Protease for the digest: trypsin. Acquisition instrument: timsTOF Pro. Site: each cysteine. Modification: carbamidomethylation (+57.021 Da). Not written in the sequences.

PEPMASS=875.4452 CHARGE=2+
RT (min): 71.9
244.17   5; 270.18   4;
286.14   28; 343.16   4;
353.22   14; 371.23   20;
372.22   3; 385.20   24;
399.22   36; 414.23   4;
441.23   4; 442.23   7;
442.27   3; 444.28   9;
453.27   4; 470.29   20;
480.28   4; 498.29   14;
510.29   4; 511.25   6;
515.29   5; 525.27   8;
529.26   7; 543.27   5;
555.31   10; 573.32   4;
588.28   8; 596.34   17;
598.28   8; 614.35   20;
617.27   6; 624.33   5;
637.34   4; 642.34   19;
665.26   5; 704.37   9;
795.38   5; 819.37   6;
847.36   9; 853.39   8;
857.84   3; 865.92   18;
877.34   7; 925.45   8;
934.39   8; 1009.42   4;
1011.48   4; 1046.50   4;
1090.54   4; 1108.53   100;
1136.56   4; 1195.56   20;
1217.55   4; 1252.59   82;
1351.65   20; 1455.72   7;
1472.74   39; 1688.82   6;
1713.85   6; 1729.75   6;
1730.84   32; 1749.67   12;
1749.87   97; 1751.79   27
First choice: LDGLVGSPSGYMESLPK, 99%
Molecular formula: C77H124N18O26S; Calculated monoisotopic mass: 1748.8655 Da; Error: +5.9 ppm; Cleavages seen: 10 of 16; Neutral mass: 1748.876 Da; Residues whose order the peaks leave open: L1-G3, S9-Y11, S14-L15, P16-K17
Marked peaks:
m/z 1108.53: y10
m/z 1749.87: p
m/z 1252.59: y12
m/z 399.22: b4
m/z 286.14: b3
m/z 385.20: int(DGLV)
m/z 371.23: a4
m/z 1195.56: y11
m/z 1351.65: y13
m/z 470.29: a5
m/z 614.35: a7
m/z 642.34: b7
m/z 498.29: b5
m/z 555.31: b6
m/z 444.28: y4
m/z 704.37: y6
m/z 598.28: y11++
m/z 244.17: y2
m/z 624.33: b7-H2O
m/z 665.26: int(PSGYME)
m/z 1011.48: y9
m/z 573.32: y5
m/z 480.28: b5-H2O
m/z 1046.50: b11